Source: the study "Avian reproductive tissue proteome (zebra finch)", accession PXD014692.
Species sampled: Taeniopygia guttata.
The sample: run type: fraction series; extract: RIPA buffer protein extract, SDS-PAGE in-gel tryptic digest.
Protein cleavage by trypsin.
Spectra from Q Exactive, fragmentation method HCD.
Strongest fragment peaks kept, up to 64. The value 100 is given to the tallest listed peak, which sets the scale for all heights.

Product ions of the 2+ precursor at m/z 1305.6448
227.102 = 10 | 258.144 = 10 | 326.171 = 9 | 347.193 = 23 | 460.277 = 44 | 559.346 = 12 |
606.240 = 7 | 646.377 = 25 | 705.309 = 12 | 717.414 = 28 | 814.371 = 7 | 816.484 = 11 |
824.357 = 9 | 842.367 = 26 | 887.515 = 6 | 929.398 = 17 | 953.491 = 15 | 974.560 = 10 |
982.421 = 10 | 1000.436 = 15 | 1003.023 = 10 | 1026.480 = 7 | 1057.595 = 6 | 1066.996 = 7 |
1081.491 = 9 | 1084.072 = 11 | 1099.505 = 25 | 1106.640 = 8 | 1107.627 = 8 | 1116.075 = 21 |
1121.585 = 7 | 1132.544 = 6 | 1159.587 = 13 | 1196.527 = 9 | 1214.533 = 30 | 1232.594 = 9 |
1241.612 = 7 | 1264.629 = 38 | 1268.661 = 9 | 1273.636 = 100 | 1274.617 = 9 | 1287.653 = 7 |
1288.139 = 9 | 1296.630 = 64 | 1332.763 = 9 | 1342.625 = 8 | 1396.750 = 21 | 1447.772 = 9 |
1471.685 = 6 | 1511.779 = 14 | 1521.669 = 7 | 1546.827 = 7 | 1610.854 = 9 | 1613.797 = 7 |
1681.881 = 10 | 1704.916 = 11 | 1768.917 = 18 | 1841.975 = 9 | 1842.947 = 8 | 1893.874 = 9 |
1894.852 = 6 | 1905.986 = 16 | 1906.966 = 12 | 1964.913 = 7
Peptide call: EYSPEVHSAVDKFM[+15.9949]SAVASVLAEK (prob. 0.99)
Formula: C115H180N28O39S; Theoretical neutral mass: 2609.2683 Da; Precursor error: +2.6 ppm; Share of listed intensity explained: 85%; Protein match: Hemoglobin alpha, subunit D (HBAD, B5FXM1); Taxon: Taeniopygia guttata; Precursor neutral mass: 2609.275 Da
Marked peaks:
prec-CH4SO^2+ 1273.636
prec-H2O^2+ 1296.630
y4 460.277
b11 1214.533
y7 717.414
b7 842.367
b10 1099.505
y6 646.377
y3 347.193
y21^2+ 1116.075
y13 1396.750
y17 1768.917
b8 929.398
y18 1905.986
b9 1000.436
y18^2+ 953.491
y14 1511.779
y22^2+ 1159.587
y5 559.346
b6 705.309
y17-CH4SO 1704.916
y8 816.484
y21-CH4SO^2+ 1084.072
y19^2+ 1003.023
int. PE 227.102
y10 974.560
y16 1681.881
b9-H2O 982.421
y2-H2O 258.144
y12 1268.661
y15 1610.854
b10-H2O 1081.491
y18-CH4SO 1841.975
y14-CH4SO 1447.772
b11-H2O 1196.527
b7-H2O 824.357
int. PEV 326.171
b17 1893.874
b23^2+ 1232.594
b12 1342.625
y11 1121.585
b18 1964.913
b20-H2O^2+ 1066.996
b5 606.240
b19^2+ 1026.480
a7 814.371
b21^2+ 1132.544
b13-H2O 1471.685
y11-CH4SO 1057.595
y9 887.515